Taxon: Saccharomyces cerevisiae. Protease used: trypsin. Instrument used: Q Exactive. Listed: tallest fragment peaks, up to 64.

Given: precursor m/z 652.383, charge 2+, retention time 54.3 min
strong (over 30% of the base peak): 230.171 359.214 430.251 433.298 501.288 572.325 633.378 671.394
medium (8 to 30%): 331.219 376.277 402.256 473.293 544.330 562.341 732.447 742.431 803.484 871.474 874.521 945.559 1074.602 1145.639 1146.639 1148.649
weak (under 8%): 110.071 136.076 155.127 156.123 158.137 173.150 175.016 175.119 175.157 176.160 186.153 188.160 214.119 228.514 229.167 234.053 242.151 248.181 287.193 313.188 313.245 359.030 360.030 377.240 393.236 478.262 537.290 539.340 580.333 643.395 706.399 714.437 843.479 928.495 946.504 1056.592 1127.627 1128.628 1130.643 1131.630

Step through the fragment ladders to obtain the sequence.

The neutral mass calculated from the precursor m/z 652.383 and charge 2+ is 1302.751 Da.

Reading the y ions from the C-terminus, with water plus a proton (19.018) as the start:
y1 376.277: +357.259 = K(+229.16)
y2 433.298: +57.021 = G
y3 562.341: +129.043 = E
y4 633.378: +71.037 = A
y5 732.447: +99.069 = V
y6 803.484: +71.037 = A
y7 874.521: +71.037 = A
y8 945.559: +71.038 = A
The last y ion falls 358.20 short of MH+, which corresponds to E with the terminal +229.16

b series, reading in from the N-terminus, initial value a proton (1.007):
b1 359.214: +358.207 = E with the terminal +229.16
b2 430.251: +71.037 = A
b3 501.288: +71.037 = A
b4 572.325: +71.037 = A
b5 671.394: +99.069 = V
b6 742.431: +71.037 = A
b7 871.474: +129.043 = E
b8 928.495: +57.021 = G
Taking water and the last b ion from MH+ leaves 357.25 = K(+229.16)

The peptide matched here is (tmt)-EAAAVAEGK(tmt); its mass is calculated as 1302.755 Da.

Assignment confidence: almost certain, 99%
Labelled peaks: 230.171 is tag ion, 572.325 is b4, 501.288 is b3, 671.394 is b5, 359.214 is b1, 633.378 is y4, 433.298 is y2, 430.251 is b2, 376.277 is y1, 742.431 is b6, 331.219 is a1, 732.447 is y5, 562.341 is y3, 803.484 is y6, 945.559 is y8, 871.474 is b7, 874.521 is y7, 402.256 is a2, 544.330 is y3-H2O, 473.293 is a3, 643.395 is a5, 928.495 is b8, 214.119 is int. AAA, 843.479 is a7, 313.188 is int. AAAV, 242.151 is int. AAV, 714.437 is y5-H2O